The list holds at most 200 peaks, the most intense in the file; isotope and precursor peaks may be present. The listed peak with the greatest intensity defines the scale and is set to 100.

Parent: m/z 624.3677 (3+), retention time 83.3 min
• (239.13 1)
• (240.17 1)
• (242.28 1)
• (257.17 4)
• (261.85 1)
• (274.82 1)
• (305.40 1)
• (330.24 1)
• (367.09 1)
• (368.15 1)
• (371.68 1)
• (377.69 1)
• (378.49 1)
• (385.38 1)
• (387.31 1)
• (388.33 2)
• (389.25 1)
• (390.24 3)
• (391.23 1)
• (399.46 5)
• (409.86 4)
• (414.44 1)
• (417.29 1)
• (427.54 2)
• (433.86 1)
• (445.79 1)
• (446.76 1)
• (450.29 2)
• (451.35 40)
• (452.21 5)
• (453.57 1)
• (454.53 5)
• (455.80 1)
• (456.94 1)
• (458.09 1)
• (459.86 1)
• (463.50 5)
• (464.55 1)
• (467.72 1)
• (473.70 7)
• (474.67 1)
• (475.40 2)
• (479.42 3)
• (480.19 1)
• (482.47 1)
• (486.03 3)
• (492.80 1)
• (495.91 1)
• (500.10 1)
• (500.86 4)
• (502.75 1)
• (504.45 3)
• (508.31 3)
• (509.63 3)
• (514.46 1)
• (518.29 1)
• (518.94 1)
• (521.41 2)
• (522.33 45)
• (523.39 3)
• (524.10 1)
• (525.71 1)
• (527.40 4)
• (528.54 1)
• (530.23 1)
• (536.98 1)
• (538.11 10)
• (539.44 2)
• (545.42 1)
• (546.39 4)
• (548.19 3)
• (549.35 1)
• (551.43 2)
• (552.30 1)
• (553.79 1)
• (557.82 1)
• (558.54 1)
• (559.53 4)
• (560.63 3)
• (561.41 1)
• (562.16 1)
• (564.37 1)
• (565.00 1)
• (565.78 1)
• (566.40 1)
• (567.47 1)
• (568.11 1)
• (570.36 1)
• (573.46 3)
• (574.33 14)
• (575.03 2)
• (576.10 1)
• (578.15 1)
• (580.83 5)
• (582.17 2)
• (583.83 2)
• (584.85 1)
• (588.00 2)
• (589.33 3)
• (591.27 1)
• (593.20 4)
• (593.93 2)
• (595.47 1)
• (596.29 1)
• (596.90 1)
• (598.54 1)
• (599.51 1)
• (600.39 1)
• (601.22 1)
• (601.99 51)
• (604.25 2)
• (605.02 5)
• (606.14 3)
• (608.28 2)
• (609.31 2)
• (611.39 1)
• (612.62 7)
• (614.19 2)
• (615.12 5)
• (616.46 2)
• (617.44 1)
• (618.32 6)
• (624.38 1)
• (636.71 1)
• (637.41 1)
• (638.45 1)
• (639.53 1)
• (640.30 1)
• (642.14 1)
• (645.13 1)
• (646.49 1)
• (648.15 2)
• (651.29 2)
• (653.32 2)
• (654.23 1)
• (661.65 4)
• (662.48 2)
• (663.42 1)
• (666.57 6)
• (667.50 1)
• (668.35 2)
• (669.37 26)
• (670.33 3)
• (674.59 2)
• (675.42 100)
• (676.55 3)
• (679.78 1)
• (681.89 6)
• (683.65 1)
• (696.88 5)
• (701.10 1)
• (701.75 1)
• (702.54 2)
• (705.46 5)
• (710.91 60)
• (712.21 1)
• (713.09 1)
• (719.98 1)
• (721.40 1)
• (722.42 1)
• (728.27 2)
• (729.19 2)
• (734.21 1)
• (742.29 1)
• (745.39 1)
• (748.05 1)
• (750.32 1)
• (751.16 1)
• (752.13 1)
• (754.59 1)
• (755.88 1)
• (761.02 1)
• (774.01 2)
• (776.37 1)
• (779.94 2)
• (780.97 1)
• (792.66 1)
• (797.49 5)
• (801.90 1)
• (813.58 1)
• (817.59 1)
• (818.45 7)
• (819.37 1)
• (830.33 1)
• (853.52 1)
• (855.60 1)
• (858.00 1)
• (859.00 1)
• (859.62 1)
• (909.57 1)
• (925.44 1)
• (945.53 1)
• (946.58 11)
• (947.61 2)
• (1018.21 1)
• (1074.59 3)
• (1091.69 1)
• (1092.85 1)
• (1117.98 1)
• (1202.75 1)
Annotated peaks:
m/z 409.86: b5++
m/z 451.35: y1+
m/z 452.21: y1+ isotope
m/z 522.33: y2+
m/z 523.39: y2+ isotope
m/z 527.40: y6++
m/z 538.11: b7++
m/z 583.83: y7++
m/z 601.99: b8++
m/z 669.37: y3+
m/z 670.33: y3+ isotope
m/z 675.42: b9++
m/z 705.46: b4+
m/z 710.91: b10++
m/z 797.49: y4+
m/z 818.45: b5+
m/z 819.37: b5+ isotope
m/z 946.58: b6+
m/z 947.61: b6+ isotope
m/z 1074.59: b7+
Match: [+304.2071]-GLTELQQQFAK[+304.2071] - 99%
PTMs: a TMTpro tag on the N-terminus and a TMTpro tag on K11 | Error: +0.2 ppm | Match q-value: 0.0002 | Source protein: Microtubule cross-linking factor 2 (MTCL2, O94964) | Position in protein: 1001-1011

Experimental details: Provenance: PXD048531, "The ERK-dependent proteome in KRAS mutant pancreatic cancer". Taxonomy: Homo sapiens. The sample: material: cultured cells; health: pancreatic ductal adenocarcinoma (KRAS mutant); extract: total peptides (global proteome); multiplexed conditions: SCH772984 1 uM vs vehicle (DMSO), 1 h and 24 h; fraction: 16. Proteins were cut into peptides with trypsin. MS2 spectra: CID, acquired on Orbitrap Fusion Lumos. MS2 resolution: low (0.5 m/z tolerance).